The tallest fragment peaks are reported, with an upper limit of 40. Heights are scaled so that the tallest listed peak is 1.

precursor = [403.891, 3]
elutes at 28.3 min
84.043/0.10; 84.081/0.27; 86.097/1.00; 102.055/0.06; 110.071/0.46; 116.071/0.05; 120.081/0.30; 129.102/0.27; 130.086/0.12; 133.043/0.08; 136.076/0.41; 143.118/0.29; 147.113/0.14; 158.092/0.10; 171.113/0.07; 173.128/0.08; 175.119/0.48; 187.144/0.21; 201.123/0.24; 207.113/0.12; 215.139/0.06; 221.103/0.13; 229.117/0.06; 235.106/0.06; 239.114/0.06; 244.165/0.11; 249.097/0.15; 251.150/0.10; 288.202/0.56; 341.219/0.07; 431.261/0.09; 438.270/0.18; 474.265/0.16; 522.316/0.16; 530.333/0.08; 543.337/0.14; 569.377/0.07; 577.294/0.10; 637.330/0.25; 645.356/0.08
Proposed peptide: ILHTAPSSDIR - probable, 90%
Modifications: none | Chemical formula: C52H88N16O17 | Backbone bonds with an ion: 3 of 10 | Protein match: Putative p53 regulated pa26 nuclear protein sestrin (A0A3Q0KPB5) | Protein's organism: Schistosoma mansoni
Peak labels: imm. L/I = 86.097; imm. H = 110.071; y1-NH3 = 158.092; y1 = 175.119; y2 = 288.202; y5 = 577.294

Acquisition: Derived from Schistosoma mansoni. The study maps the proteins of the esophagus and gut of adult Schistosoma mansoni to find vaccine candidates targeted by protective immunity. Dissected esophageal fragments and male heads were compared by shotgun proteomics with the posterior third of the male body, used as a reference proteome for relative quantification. Sample conditions: material: male posterior third (back end); time: adult, 45 days after mouse infection; sex: male. Protein digestion was performed with trypsin.